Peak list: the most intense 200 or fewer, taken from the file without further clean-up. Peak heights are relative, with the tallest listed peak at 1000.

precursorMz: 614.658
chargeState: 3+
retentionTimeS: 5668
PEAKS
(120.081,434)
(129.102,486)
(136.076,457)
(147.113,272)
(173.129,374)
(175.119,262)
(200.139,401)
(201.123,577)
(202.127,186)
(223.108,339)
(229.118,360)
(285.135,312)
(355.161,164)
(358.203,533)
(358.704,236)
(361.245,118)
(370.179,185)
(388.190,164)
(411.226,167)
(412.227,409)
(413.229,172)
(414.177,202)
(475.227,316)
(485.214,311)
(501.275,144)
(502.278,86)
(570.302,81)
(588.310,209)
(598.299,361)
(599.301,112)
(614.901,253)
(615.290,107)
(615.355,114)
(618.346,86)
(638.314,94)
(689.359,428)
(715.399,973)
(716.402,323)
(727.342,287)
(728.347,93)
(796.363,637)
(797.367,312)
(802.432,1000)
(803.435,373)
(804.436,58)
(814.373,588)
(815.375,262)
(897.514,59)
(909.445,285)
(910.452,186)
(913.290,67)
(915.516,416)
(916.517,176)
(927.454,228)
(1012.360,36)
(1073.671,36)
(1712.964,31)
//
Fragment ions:
147.113 → y1 +K
361.245 → y3 +TL
618.346 → y5 +QE
715.399 → y6 +P
358.203 → y6^2+
802.432 → y7 +S
915.516 → y8 +L
285.135 → b2 +FH
414.177 → b3 +E
485.214 → b4 +A
598.299 → b5 +L
727.342 → b6 +E
814.373 → b7 +S
927.454 → b8 +I
129.102 → y1-H2O
796.363 → b7-H2O
909.445 → b8-H2O
570.302 → a5
173.129 → int SI-CO
201.123 → int SI
355.161 → int PQE
120.081 → imm. F
202.127 → int SI iso1
358.704 → y6^2+ iso1
599.301 → b5 iso1
716.402 → y6 iso1
728.347 → b6 iso1
797.367 → b7-H2O iso1
803.435 → y7 iso1
804.436 → y7 iso2
815.375 → b7 iso1
910.452 → b8-H2O iso1
916.517 → y8 iso1
Assignment: FHEALESILSPQETLK
ID confidence: very high
Formula: C83H132N20O27; Theoretical neutral mass: 1840.9571 Da; Matched intensity: 69%; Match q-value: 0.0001; From protein: Mitochondrial genome maintenance exonuclease 1 (MGME1, Q9BQP7); Position in protein: 179-194; Species: Homo sapiens; Precursor neutral mass: 1840.952 Da; Order taken from the database: F1-H2, Q12-E13, T14-L15

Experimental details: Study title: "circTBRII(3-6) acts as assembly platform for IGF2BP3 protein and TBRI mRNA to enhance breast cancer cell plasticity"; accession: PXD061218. Species sampled: Homo sapiens. Recorded for this sample: strain: MDA-MB-231; material: cell lysate; extract: RNA pull-down with biotinylated antisense probe, on-bead tryptic digest. Digestion was done with trypsin. Run on Orbitrap Exploris 480, fragmented with HCD.